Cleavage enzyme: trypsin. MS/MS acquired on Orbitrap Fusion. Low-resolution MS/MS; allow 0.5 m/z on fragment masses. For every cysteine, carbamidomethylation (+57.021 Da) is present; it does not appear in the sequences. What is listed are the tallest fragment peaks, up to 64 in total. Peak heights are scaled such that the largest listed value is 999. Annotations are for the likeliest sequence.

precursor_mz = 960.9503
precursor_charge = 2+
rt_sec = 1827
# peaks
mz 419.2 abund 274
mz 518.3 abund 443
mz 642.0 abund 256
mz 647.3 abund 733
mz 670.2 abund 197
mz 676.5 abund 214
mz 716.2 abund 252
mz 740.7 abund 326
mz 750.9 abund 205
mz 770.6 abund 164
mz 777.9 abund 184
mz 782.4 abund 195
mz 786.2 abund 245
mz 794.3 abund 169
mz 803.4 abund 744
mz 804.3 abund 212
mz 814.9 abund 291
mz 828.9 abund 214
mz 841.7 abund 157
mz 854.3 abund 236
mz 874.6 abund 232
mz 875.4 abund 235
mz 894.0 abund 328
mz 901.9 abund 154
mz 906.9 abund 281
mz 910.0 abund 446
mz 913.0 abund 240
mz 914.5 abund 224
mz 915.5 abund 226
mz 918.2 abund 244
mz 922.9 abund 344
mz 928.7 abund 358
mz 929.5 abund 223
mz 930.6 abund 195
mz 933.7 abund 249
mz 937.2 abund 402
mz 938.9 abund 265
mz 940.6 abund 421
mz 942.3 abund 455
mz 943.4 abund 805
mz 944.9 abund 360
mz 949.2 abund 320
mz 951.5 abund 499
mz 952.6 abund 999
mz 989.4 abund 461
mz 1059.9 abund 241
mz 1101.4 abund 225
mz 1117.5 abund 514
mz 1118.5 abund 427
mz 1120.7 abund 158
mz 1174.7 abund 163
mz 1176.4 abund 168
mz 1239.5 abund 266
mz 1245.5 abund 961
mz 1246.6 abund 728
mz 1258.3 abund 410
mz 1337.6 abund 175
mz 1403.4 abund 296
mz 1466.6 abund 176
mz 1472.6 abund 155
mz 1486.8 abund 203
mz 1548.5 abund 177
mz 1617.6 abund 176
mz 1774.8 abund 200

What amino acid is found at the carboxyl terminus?
That is arginine (R).

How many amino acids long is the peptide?
Residues: 18.

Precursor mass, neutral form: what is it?
Subtract 1.00728 from the m/z and multiply the result by 2: 1919.886 Da.

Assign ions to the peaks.
419.2: y3 +DER
518.3: y4 +V
647.3: y5 +E
803.4: y7 +GV
989.4: y9 +DA
1117.5: y10 +Q
1245.5: y12 +GA
1472.6: y14 +NL
794.3: y15²⁺ +D
804.3: b8
1617.6: b16
716.2: b7-NH3
1101.4: b11-NH3
951.5: p-H2O²⁺
1246.6: y12 iso1

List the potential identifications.
1. SFVDNLGAQDAGVEVDER [99%]